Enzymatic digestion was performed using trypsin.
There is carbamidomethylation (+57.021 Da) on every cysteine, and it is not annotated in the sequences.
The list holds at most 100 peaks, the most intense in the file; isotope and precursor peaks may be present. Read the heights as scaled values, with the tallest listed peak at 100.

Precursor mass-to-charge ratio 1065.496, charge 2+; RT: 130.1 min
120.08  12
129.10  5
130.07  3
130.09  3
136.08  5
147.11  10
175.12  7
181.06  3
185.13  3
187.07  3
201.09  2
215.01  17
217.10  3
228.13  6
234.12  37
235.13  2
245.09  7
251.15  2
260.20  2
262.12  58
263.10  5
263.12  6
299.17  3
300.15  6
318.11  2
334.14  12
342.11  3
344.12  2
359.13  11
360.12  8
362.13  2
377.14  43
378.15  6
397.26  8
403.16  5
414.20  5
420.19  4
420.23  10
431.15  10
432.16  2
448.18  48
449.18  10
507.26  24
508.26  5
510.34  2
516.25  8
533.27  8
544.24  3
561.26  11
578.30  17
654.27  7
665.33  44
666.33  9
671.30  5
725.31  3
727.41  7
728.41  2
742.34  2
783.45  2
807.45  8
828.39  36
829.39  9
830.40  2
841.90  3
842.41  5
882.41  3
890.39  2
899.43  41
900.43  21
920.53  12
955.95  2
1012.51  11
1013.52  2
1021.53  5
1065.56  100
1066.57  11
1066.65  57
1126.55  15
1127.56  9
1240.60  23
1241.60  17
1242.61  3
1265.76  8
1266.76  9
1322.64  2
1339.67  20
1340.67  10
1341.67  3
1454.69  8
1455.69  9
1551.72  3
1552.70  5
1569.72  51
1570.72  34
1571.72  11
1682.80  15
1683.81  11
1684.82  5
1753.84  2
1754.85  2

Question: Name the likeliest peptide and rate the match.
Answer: NFDALN[+0.9840]DVNNLAYSASCIK
Reliability: 0.99

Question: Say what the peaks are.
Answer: 120.08 (imm. F), 129.10 (y1-H2O), 130.09 (y1-NH3), 136.08 (imm. Y), 147.11 (y1), 185.13 (internal-AL), 187.07 (internal-DA), 228.13 (internal-NL), 234.12 (a2), 235.13 (a2 M+1), 245.09 (b2-NH3), 260.20 (y2), 262.12 (b2), 263.10 (internal-FD), 263.12 (b2 M+1), 299.17 (internal-NLA), 300.15 (internal-DAL), 334.14 (internal-FDA), 359.13 (b3-H2O), 360.12 (b3-NH3), 377.14 (b3), 378.15 (b3 M+1), 420.23 (y3), 431.15 (b4-NH3), 432.16 (b4-NH3 M+1), 448.18 (b4), 449.18 (b4 M+1), 507.26 (y4), 508.26 (y4 M+1), 533.27 (a5), 544.24 (b5-NH3), 561.26 (b5), 578.30 (y5), 665.33 (y6), 666.33 (y6 M+1), 828.39 (y7), 829.39 (y7 M+1), 830.40 (y7 M+2), 841.90 (y15++), 882.41 (y8-NH3), 890.39 (b8), 899.43 (y8), 900.43 (y8 M+1), 1012.51 (y9), 1013.52 (y9 M+1), 1126.55 (y10), 1127.56 (y10 M+1), 1240.60 (y11), 1241.60 (y11 M+1), 1242.61 (y11 M+2), 1322.64 (y12-NH3), 1339.67 (y12), 1340.67 (y12 M+1), 1341.67 (y12 M+2), 1454.69 (y13), 1455.69 (y13 M+1), 1552.70 (b14), 1569.72 (y14), 1570.72 (y14 M+1), 1571.72 (y14 M+2), 1682.80 (y15), 1683.81 (y15 M+1), 1684.82 (y15 M+2), 1753.84 (y16), 1754.85 (y16 M+1)

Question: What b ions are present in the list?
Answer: b2, b3, b4, b5, b8 and b14.

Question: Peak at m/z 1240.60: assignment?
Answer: The signal at m/z 1240.60 corresponds to y11, namely the last 11 residues (NNLAYSASCIK), charge 1+.

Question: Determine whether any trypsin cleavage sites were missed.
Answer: None were missed.

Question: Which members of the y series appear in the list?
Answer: y1, y2, y3, y4, y5, y6, y7, y8, y9, y10, y11, y12, y13, y14, y15 and y16.